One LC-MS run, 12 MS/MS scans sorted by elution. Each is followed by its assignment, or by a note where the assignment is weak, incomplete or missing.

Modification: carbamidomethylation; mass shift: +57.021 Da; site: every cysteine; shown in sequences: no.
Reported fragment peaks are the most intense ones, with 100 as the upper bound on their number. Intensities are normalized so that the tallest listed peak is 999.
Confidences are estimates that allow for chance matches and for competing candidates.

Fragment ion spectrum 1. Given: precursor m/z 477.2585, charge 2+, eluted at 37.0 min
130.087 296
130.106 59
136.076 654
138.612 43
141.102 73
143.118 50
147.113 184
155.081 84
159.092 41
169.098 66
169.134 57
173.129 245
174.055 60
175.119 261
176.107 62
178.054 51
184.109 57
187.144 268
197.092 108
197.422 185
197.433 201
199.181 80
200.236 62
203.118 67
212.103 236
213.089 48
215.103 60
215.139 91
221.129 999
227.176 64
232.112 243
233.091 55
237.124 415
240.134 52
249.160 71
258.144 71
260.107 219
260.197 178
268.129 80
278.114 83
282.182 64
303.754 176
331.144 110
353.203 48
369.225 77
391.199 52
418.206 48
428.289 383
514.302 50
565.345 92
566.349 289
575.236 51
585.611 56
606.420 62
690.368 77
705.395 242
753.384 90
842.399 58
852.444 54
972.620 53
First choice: no reliable match

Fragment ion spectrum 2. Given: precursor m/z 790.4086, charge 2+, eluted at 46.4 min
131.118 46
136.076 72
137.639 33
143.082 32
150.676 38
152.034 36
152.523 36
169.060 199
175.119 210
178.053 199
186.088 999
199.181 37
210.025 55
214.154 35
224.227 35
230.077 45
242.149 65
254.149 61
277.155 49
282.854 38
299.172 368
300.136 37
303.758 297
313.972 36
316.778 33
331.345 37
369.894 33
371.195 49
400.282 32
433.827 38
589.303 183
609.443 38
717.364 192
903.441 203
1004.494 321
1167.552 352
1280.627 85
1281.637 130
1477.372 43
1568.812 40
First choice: no confident match

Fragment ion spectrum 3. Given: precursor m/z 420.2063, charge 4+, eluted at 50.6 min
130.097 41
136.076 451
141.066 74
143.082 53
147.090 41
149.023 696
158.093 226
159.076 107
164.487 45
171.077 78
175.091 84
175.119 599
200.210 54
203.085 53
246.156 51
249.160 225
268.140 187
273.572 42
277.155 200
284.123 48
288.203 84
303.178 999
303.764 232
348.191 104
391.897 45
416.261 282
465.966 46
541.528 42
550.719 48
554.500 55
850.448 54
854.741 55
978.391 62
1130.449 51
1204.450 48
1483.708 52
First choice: no confident match

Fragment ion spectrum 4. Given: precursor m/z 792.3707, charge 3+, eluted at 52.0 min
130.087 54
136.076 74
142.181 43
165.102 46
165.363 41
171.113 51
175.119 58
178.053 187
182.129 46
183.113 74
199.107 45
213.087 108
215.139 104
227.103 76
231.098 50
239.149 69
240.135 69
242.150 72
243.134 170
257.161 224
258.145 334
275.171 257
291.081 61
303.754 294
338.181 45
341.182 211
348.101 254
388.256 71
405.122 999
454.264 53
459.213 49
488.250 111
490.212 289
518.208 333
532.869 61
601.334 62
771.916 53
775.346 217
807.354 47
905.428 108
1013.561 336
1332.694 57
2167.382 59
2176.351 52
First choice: none found

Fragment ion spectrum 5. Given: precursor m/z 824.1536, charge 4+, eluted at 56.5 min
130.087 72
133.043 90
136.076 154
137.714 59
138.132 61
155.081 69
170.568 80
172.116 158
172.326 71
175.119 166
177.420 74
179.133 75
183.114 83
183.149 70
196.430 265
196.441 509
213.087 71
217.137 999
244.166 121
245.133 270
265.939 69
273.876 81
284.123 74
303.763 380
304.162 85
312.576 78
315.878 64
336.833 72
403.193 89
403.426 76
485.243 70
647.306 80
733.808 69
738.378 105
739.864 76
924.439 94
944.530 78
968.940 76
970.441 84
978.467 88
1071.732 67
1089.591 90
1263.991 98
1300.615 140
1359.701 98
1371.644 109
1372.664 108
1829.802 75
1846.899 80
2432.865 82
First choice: none found

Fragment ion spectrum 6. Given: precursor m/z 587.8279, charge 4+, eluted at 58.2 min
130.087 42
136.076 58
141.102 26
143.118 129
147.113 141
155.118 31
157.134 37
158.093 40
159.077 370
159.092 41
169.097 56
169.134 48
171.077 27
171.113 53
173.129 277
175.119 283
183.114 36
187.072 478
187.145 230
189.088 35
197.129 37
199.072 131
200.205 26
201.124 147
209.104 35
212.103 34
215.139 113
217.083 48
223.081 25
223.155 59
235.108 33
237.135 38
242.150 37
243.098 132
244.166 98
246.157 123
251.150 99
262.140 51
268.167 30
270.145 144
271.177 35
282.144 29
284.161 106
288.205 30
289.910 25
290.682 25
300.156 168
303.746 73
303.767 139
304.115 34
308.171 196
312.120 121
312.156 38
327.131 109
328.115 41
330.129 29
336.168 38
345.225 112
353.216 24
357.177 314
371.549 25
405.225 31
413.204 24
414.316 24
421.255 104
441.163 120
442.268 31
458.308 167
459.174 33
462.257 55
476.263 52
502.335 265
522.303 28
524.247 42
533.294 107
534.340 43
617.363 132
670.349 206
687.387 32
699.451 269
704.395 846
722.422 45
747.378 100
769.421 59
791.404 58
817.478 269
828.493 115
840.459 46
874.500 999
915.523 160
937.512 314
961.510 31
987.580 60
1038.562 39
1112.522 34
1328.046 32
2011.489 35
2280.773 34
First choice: no reliable match

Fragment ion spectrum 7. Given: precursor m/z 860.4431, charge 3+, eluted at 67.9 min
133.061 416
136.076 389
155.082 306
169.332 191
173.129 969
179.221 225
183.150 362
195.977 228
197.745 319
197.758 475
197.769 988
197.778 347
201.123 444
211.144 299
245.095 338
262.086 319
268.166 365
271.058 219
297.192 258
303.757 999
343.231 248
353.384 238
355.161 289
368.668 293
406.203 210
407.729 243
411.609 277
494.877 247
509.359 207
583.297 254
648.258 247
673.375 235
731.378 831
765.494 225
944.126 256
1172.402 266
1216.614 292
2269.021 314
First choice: none found

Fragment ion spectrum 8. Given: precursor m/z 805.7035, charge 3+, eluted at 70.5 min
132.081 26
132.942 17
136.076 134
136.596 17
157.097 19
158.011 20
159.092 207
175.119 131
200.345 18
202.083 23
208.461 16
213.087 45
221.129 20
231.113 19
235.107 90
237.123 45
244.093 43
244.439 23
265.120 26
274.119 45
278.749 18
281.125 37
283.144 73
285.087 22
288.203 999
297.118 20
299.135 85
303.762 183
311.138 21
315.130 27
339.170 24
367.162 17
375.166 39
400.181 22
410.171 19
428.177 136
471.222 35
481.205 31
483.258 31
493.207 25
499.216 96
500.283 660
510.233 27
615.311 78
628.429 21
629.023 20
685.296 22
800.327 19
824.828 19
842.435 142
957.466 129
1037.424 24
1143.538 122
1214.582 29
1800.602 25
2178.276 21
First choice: GSFTYFAPSNEAWDNLDPDIR (0.90)
Labelled peaks: imm(Y) (136.076), imm(W) (159.092), y1 (175.119), int. SN (202.083), int. DP (213.087), int. SF (235.107), int. TY-CO (237.123), int. NE (244.093), int. TY (265.120), b3-H2O (274.119), int. PSN-H2O (281.125), int. YF-CO (283.144), y2 (288.203), int. NEA-H2O (297.118), int. PSN (299.135), int. YF (311.138), int. NEA (315.130), b4-H2O (375.166), int. PSNE (428.177), y4-NH3 (483.258), int. SFTY (499.216), y4 (500.283), y5 (615.311), b6-H2O (685.296), y7 (842.435), y8 (957.466), y9 (1143.538), y10 (1214.582)

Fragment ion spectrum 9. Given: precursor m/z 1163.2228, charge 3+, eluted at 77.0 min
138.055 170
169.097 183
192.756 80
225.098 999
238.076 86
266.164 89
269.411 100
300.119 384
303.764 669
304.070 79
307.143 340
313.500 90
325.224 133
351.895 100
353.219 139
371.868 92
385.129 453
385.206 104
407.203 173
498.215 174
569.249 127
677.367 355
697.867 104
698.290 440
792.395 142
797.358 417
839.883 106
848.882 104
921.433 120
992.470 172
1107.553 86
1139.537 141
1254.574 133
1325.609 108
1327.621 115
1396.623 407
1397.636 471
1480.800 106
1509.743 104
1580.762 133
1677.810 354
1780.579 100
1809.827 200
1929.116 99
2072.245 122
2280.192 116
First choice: no confident match

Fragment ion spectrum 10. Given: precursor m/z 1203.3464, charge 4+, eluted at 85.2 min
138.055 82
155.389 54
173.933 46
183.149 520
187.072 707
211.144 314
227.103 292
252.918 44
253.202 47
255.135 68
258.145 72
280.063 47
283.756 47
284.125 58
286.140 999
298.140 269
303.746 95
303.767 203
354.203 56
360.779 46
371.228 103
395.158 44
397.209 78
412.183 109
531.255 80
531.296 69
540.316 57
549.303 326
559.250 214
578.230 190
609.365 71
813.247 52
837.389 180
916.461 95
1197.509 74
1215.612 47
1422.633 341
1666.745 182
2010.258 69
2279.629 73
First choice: no reliable match

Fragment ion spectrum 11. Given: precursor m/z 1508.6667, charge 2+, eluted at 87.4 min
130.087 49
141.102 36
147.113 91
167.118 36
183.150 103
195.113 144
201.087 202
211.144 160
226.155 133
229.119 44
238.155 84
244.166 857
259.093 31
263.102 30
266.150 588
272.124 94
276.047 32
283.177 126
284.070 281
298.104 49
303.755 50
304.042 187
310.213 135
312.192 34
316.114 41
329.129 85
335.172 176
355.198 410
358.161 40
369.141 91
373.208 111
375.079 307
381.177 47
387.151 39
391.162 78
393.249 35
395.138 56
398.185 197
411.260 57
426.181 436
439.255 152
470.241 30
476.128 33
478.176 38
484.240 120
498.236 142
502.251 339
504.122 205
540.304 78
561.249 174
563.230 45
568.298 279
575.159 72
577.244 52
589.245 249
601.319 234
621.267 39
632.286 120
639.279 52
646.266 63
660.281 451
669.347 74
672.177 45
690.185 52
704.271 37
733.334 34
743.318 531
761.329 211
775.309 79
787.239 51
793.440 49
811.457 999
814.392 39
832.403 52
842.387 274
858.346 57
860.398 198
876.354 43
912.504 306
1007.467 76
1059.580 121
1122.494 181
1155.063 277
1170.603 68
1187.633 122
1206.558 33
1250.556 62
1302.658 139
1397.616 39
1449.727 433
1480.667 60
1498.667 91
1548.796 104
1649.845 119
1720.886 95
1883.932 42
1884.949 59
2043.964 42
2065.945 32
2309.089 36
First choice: unidentified

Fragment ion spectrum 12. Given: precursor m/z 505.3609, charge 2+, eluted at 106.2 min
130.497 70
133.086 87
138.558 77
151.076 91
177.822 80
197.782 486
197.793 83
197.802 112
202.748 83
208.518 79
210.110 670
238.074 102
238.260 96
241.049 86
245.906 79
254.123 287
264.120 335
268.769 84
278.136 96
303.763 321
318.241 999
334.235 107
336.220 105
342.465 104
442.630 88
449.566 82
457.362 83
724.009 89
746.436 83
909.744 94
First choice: no confident match

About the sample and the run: Origin (species): Equus caballus. Label-free proteomics of horse cheek tooth dental pulp to characterise protein changes with ageing and dental disease. Teeth came from mature adult, old healthy and diseased (apical infection) horses, with old healthy teeth as age-matched controls for disease. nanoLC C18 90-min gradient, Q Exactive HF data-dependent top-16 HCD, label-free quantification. Conditions of this sample: material: dental pulp of cheek tooth; extract: guanidine hydrochloride extract. Digest: trypsin. The instrument used was Q Exactive HF.